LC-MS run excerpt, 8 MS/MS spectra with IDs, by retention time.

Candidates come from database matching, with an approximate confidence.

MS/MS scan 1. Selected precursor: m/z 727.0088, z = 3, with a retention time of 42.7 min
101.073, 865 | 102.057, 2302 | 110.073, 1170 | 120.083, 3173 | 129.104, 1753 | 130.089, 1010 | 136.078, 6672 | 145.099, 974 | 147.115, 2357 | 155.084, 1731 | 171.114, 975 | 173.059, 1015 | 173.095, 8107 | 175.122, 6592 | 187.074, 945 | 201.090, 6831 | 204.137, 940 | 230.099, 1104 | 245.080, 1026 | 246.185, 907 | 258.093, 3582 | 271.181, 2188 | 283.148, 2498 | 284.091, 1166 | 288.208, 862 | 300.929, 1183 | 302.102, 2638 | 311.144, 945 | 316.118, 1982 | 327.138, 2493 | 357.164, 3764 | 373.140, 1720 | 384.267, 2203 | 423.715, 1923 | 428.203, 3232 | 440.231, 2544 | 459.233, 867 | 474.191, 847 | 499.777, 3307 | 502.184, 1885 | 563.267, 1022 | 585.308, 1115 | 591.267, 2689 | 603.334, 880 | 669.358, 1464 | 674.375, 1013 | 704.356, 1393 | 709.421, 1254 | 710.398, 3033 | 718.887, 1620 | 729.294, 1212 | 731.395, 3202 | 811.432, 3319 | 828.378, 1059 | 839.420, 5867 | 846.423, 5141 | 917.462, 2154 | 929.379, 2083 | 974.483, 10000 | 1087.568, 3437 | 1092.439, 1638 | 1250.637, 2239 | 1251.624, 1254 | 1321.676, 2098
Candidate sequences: {"AEDGEPC(+57.02)VAYIGADGAGHYVK": "99%"}
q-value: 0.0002
From protein: 6-phosphogluconate dehydrogenase, decarboxylating (gndA, A0A1D2LDY5)
Interpreted peaks: 147.12: y1; 246.19: y2; 603.33: y5; 674.38: y6; 731.40: y7; 846.42: y8; 423.72: y8(2+); 917.46: y9; 459.23: y9(2+); 974.48: y10; 1087.57: y11; 1250.64: y12; 1321.68: y13; 839.42: y16(2+); 201.09: b2; 316.12: b3; 373.14: b4; 502.18: b5; 929.38: b9; 1092.44: b10; 129.10: y1-18; 130.09: y1-17; 173.10: a2; 474.19: a5; 171.11: int. VA; 173.06: int. DG; 187.07: int. GE; 230.10: int. PC(+57.02)-28; 245.08: int. ED; 258.09: int. PC(+57.02); 284.09: int. EDG-18; 302.10: int. EDG; 357.16: int. PC(+57.02)V; 428.20: int. PC(+57.02)VA; 591.27: int. PC(+57.02)VAY; 704.36: int. PC(+57.02)VAYI; 102.06: Imm-E; 110.07: Imm-H; 136.08: Imm-Y

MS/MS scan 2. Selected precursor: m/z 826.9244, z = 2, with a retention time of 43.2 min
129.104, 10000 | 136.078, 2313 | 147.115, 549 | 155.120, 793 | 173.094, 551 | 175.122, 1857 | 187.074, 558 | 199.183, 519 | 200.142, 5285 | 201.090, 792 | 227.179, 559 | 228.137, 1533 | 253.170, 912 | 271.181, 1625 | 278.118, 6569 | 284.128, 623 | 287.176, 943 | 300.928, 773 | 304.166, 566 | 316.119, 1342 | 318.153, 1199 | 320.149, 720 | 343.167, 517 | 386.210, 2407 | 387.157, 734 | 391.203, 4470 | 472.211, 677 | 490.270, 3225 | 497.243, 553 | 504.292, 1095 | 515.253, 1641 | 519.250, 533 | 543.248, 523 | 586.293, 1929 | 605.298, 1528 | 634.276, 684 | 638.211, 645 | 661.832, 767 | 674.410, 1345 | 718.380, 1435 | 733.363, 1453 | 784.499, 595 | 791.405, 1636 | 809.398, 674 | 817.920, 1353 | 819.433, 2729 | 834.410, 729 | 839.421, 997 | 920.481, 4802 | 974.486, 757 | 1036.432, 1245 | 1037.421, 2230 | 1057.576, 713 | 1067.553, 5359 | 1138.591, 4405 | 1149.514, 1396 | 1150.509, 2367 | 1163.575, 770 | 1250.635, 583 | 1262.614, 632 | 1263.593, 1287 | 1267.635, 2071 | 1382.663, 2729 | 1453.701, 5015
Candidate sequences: {"AKADEAFTTLDSVER": "99%"}
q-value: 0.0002
From protein: Phenylalanine--tRNA ligase beta subunit (pheT, A0A1D2L887)
Interpreted peaks: 175.12: y1; 304.17: y2; 490.27: y4; 605.30: y5; 718.38: y6; 819.43: y7; 920.48: y8; 1067.55: y9; 1138.59: y10; 1267.64: y11; 1382.66: y12; 1453.70: y13; 791.41: y14(2+); 200.14: b2; 271.18: b3; 386.21: b4; 515.25: b5; 586.29: b6; 733.36: b7; 834.41: b8; 1163.58: b11; 253.17: b3-18; 497.24: b5-18; 817.92: parent-18(2+); 173.09: int. EA-28; 187.07: int. AD; 201.09: int. EA; 316.12: int. ADE; 387.16: int. ADEA

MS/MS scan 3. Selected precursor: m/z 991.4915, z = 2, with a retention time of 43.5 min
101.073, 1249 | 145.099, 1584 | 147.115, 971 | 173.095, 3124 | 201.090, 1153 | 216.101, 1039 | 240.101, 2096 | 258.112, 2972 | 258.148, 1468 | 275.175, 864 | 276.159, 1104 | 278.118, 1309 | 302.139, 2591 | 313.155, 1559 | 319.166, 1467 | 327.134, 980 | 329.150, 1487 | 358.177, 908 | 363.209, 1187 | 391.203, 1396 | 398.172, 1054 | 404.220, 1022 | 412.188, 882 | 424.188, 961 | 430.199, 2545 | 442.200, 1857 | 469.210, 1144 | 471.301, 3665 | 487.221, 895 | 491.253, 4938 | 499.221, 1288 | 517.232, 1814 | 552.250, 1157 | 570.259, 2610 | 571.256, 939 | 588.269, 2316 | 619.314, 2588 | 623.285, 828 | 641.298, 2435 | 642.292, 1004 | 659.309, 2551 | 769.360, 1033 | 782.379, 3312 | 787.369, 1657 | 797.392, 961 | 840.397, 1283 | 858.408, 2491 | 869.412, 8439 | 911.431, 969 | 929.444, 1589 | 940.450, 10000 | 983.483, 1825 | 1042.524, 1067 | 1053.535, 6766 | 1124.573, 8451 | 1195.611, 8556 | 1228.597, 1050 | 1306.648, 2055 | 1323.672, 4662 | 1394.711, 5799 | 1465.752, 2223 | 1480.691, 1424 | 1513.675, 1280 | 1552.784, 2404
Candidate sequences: {"TAEQSAAQAALASYQSQEK": "99%"}
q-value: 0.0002
From protein: Ribonuclease 3 (rnc, A0A2X0QH57)
Interpreted peaks: 147.12: y1; 276.16: y2; 404.22: y3; 491.25: y4; 619.31: y5; 782.38: y6; 869.41: y7; 940.45: y8; 1053.54: y9; 1124.57: y10; 1195.61: y11; 1323.67: y12; 1394.71: y13; 1465.75: y14; 1552.78: y15; 173.10: b2; 302.14: b3; 430.20: b4; 517.23: b5; 588.27: b6; 659.31: b7; 787.37: b8; 858.41: b9; 929.44: b10; 1042.52: b11; 258.15: y2-18; 1306.65: y12-17; 412.19: b4-18; 499.22: b5-18; 570.26: b6-18; 641.30: b7-18; 769.36: b8-18; 840.40: b9-18; 911.43: b10-18; 145.10: a2; 201.09: int. AE; 216.10: int. QS; 240.10: int. EQ-18; 258.11: int. EQ; 329.15: int. AEQ; 358.18: int. QSAA; 101.07: Imm-Q

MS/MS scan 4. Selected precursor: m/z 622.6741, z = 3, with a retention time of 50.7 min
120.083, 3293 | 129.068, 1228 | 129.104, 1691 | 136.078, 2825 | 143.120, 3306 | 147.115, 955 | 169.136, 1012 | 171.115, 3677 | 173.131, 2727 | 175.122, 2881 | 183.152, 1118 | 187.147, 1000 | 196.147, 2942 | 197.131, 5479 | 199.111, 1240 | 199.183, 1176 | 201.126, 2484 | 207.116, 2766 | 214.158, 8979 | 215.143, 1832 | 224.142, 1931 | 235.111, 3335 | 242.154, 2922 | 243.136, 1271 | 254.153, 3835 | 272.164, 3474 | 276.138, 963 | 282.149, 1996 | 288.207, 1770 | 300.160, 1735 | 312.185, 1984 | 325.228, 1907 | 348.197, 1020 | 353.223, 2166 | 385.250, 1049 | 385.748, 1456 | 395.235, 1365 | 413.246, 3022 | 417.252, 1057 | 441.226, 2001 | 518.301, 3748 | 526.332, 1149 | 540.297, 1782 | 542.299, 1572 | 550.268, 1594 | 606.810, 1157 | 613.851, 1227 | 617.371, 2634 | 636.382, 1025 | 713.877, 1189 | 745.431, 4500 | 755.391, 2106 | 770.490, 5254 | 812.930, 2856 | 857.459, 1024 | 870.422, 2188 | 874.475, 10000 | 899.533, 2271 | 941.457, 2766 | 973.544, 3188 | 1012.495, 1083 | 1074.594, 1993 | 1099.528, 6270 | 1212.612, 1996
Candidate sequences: {"QLPTTLISAADNTVEHR": "99%"}
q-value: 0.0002
From protein: 5-deoxy-glucuronate isomerase (iolB, A0A2X0RZX5)
Interpreted peaks: 175.12: y1; 312.19: y2; 441.23: y3; 540.30: y4; 755.39: y6; 870.42: y7; 941.46: y8; 1012.50: y9; 1099.53: y10; 550.27: y10(2+); 1212.61: y11; 606.81: y11(2+); 713.88: y13(2+); 812.93: y15(2+); 242.15: b2; 224.14: b2-18; 636.38: b6-18; 214.16: a2; 282.15: int. PTT-18; 300.16: int. PTT; 385.25: int. LISA; 413.25: int. LPTT; 526.33: int. PTTLI
Another precursor seems to contribute: GLTVEQVTELR/2 at m/z 622.86, with 171.12: b2; 272.16: b3; 288.21: y2; 417.25: y3; 518.30: y4; 617.37: y5; 745.43: y6; 874.48: y7; 973.54: y8; 1074.59: y9

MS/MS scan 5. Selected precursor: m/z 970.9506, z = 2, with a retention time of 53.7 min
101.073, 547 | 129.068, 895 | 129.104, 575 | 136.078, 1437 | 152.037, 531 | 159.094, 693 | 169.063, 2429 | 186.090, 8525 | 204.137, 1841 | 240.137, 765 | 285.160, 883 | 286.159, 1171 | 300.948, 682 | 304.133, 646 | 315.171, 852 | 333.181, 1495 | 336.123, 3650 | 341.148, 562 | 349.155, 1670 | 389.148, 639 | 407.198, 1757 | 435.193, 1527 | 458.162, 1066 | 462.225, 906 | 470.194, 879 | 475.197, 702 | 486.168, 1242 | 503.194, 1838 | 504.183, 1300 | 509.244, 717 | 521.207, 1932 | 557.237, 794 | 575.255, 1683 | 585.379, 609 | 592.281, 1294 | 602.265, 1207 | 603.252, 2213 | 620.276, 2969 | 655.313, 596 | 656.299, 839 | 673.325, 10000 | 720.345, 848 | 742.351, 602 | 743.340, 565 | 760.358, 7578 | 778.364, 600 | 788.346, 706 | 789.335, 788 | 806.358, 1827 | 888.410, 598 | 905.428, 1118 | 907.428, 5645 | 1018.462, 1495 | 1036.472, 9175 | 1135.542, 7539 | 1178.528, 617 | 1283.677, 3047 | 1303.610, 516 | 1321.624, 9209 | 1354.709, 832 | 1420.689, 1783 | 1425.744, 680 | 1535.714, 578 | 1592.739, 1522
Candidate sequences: {"GQYGDVWVEFSPNEEGK": "99%"}
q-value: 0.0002
From protein: Elongation factor G (fusA, A0A1D2JVD7)
Interpreted peaks: 204.14: y2; 333.18: y3; 462.23: y4; 673.33: y6; 760.36: y7; 907.43: y8; 1036.47: y9; 1135.54: y10; 1321.62: y11; 1420.69: y12; 1535.71: y13; 1592.74: y14; 186.09: b2; 349.16: b3; 521.21: b5; 620.28: b6; 806.36: b7; 905.43: b8; 129.10: y1-18; 315.17: y3-18; 655.31: y6-18; 656.30: y6-17; 742.35: y7-18; 1018.46: y9-18; 1303.61: y11-18; 169.06: b2-17; 389.15: b4-17; 503.19: b5-18; 504.18: b5-17; 602.27: b6-18; 603.25: b6-17; 788.35: b7-18; 789.34: b7-17; 592.28: a6; 778.36: a7; 286.16: int. VW; 336.12: int. YGD; 341.15: int. PNE; 435.19: int. YGDV; 470.19: int. PNEE; 101.07: Imm-Q; 136.08: Imm-Y; 159.09: Imm-W

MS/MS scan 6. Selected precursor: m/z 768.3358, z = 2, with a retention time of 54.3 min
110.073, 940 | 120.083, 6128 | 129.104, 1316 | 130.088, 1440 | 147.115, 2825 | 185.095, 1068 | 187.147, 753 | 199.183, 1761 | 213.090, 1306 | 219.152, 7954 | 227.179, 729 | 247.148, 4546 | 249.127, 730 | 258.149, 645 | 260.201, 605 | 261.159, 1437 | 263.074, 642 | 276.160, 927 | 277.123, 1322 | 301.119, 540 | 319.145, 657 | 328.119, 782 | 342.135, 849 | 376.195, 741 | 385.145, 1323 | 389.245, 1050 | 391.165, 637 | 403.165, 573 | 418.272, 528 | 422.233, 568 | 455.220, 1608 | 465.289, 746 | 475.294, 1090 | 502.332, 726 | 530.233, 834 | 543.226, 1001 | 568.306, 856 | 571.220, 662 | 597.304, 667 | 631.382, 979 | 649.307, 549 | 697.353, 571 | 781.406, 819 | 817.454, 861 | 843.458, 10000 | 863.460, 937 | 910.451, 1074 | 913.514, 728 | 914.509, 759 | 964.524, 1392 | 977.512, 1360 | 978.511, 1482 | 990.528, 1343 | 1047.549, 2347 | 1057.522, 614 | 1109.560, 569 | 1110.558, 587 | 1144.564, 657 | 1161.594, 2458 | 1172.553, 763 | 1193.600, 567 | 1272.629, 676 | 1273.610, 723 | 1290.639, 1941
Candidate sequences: {"TDM(+15.99)DFETMMSLAK": "98%"}
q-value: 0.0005
Interpreted peaks: 147.12: y1; 418.27: y4; 781.41: y7; 910.45: y8; 1057.52: y9; 1172.55: y10; 129.10: y1-18; 130.09: y1-17; 120.08: Imm-F
Another precursor seems to contribute: DPDGWFDQVTINK/2 at m/z 767.87, with 213.09: b2; 261.16: y2; 328.12: b3; 475.29: y4; 571.22: b5; 817.45: y7; 964.52: y8

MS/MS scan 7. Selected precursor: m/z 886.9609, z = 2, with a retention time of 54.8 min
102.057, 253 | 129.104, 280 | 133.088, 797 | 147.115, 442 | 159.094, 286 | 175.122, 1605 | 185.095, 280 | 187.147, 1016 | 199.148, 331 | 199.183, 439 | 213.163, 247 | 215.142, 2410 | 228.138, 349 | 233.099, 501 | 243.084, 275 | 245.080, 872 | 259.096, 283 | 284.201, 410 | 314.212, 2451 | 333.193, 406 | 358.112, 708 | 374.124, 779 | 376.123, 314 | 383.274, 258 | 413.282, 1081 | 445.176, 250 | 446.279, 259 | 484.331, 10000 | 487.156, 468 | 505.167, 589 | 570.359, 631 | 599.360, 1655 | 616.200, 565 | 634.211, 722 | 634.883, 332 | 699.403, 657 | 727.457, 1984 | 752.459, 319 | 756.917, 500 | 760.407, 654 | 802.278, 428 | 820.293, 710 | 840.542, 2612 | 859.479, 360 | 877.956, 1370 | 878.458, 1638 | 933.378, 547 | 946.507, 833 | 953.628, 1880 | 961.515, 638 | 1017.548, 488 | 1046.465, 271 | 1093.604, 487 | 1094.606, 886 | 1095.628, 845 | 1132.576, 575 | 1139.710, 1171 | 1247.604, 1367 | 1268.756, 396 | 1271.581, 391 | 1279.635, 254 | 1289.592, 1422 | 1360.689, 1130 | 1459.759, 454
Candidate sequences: {"EMDEEWLLKDPIVR": "99%"}
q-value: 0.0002
From protein: Pyruvate dehydrogenase E1 component subunit alpha (pdhA, A0A1D2LH44)
Interpreted peaks: 175.12: y1; 484.33: y4; 599.36: y5; 727.46: y6; 840.54: y7; 953.63: y8; 1139.71: y9; 570.36: y9(2+); 1268.76: y10; 634.88: y10(2+); 699.40: y11(2+); 756.92: y12(2+); 376.12: b3; 505.17: b4; 634.21: b5; 820.29: b6; 933.38: b7; 1046.47: b8; 1289.59: b10; 243.08: b2-18; 358.11: b3-18; 487.16: b4-18; 616.20: b5-18; 802.28: b6-18; 1271.58: b10-18; 102.06: a1; 233.10: a2; 877.96: parent-18(2+); 213.16: int. IV; 245.08: int. DE; 259.10: int. EE; 374.12: int. DEE; 445.18: int. EEW; 159.09: Imm-W; 878.46: parent-18(2+) 13C
Another precursor seems to contribute: TLVVIDDASVNAEISAR/2 at m/z 886.99, with 215.14: b2; 314.21: b3; 333.19: y3; 413.28: b4; 446.28: y4; 760.41: y7; 859.48: y8; 946.51: y9; 1017.55: y10; 1132.58: y11; 1247.60: y12; 1360.69: y13; 1459.76: y14

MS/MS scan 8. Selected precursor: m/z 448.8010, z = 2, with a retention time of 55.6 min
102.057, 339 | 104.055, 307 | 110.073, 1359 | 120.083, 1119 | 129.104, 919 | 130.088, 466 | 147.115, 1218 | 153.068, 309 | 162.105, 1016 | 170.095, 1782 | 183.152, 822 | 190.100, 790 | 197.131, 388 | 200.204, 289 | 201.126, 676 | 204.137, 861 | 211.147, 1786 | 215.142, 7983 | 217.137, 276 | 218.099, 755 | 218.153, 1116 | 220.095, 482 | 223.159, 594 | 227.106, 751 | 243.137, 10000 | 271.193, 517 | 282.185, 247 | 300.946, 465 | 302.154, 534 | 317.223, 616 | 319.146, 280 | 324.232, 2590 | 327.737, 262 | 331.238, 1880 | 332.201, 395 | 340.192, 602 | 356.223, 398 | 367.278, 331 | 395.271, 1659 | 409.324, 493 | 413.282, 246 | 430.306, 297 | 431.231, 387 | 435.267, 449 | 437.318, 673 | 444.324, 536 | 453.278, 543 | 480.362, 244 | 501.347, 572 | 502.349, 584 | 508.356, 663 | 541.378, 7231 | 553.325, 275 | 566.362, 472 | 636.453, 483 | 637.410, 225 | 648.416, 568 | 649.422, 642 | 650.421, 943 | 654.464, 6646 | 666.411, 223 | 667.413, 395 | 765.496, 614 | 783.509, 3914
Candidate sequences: {"IELPLLAK": "99%"}
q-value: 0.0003
Interpreted peaks: 147.12: y1; 218.15: y2; 331.24: y3; 444.32: y4; 541.38: y5; 271.19: y5(2+); 654.46: y6; 327.74: y6(2+); 783.51: y7; 243.14: b2; 356.22: b3; 453.28: b4; 566.36: b5; 129.10: y1-18; 130.09: y1-17; 201.13: y2-17; 765.50: y7-18; 435.27: b4-18; 215.14: a2; 183.15: int. LP-28; 211.15: int. LP; 324.23: int. LPL; 340.19: int. ELP; 395.27: int. PLLA; 437.32: int. LPLL; 102.06: Imm-E

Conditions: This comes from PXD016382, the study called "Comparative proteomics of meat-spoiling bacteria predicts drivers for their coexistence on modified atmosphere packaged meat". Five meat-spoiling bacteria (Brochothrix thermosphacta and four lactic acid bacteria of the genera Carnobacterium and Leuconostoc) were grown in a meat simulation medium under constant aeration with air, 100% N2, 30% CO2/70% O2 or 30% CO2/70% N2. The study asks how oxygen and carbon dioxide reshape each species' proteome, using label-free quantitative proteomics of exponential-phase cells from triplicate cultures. Sample conditions: material: bacterial cells; medium: meat simulation medium; time: exponential growth phase. Proteolysis was carried out with trypsin. Recorded with HCD fragmentation (instrument: Q Exactive HF-X).